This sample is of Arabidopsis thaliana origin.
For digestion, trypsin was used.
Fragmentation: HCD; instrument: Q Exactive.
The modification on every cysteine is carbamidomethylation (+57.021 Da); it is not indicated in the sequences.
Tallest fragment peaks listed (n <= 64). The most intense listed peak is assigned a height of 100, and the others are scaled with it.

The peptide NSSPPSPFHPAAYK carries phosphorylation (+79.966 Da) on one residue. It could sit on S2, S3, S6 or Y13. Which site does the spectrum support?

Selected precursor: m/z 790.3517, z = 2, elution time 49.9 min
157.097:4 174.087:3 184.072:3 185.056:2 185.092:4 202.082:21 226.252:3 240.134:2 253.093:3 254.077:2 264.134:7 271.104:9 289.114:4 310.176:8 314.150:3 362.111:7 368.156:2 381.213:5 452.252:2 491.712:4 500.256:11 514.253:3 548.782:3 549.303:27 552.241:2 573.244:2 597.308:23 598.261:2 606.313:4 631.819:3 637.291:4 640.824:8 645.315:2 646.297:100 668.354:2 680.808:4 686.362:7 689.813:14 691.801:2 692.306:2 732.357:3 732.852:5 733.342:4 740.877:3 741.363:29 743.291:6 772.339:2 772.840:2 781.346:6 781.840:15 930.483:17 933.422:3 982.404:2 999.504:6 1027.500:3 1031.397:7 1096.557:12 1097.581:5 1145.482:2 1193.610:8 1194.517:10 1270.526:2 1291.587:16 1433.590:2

There is a fit between b3 at 289.114, y11++ at 646.297 and y11 at 1291.587 and S6, and none between b3 at 289.114, y11++ at 646.297 and y11 at 1291.587 and S3. It is S6, and not S2, that fits b2 at 202.082, y11++ at 646.297 and y11 at 1291.587. The assignment to S6 agrees with y2 at 310.176, y5 at 549.303 and y8 at 930.483, while the assignment to Y13 does not. The site is S6, and the peptide is written NSSPPS(+79.97)PFHPAAYK.

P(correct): 0.99
Matched peaks:
310.176: y2
381.213: y3
452.252: y4
549.303: y5
686.362: y6
930.483: y8
1291.587: y11
646.297: y11++
689.813: y12++
202.082: b2
289.114: b3
1031.397: b9
1270.526: b12
1433.590: b13
999.504: y9-H3PO4
500.256: y9-H3PO4++
1096.557: y10-H3PO4
548.782: y10-H3PO4++
1193.610: y11-H3PO4
597.308: y11-H3PO4++
637.291: y11-H2O++
640.824: y12-H3PO4++
680.808: y12-H2O++
184.072: b2-H2O
185.056: b2-NH3
271.104: b3-H2O
368.156: b4-H2O
552.241: b6-H3PO4
933.422: b9-H3PO4
174.087: a2
741.363: prec-H3PO4++
781.346: prec-H2O++
781.840: prec-NH3++
157.097: int. SP-CO
185.092: int. SP
240.134: int. PAA
362.111: int. PPS(+79.97)
743.291: int. PPS(+79.97)PFH